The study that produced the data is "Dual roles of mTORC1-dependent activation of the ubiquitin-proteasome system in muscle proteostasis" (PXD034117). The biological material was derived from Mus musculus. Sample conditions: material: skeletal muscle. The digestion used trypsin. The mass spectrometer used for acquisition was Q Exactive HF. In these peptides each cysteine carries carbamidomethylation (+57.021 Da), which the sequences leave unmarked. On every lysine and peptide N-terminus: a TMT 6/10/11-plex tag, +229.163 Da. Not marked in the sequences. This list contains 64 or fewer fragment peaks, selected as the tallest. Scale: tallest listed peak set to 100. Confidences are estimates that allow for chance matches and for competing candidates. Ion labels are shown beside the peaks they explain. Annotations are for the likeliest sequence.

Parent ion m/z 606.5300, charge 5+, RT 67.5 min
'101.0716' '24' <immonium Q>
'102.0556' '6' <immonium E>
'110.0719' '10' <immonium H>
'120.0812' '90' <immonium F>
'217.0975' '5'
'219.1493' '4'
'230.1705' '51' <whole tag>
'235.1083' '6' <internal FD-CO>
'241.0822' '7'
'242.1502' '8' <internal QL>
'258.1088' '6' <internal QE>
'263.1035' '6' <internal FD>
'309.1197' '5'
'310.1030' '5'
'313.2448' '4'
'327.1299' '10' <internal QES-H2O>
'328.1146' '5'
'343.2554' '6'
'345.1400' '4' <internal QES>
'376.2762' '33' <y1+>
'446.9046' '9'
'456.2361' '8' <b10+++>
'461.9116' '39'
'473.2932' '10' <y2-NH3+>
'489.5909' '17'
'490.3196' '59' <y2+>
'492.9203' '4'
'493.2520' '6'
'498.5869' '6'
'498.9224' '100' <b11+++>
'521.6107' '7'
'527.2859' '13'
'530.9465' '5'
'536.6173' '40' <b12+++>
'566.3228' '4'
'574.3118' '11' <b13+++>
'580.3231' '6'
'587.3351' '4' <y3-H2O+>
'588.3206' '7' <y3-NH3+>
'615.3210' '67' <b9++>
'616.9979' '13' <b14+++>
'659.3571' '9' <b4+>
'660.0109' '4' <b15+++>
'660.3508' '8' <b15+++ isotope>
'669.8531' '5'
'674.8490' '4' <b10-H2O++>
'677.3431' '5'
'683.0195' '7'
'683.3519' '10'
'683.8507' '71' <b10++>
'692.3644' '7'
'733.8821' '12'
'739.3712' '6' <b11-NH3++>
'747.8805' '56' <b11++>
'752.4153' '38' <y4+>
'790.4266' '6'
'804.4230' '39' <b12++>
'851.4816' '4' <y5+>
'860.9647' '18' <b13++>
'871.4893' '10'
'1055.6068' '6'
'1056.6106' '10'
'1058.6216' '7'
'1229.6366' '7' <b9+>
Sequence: SNIDRLEGDHQLLQESLVFDNK [0.99]
Mods: only the fixed ones
Elemental formula: C126[13C]8H216N34[15N]2O43
Theoretical neutral mass: 3027.6031 Da
Precursor error: +3.5 ppm
Explained intensity: 78%
Bond coverage: 12 of 21
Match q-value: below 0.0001
Taxon: Mus musculus
Neutral mass: 3027.614 Da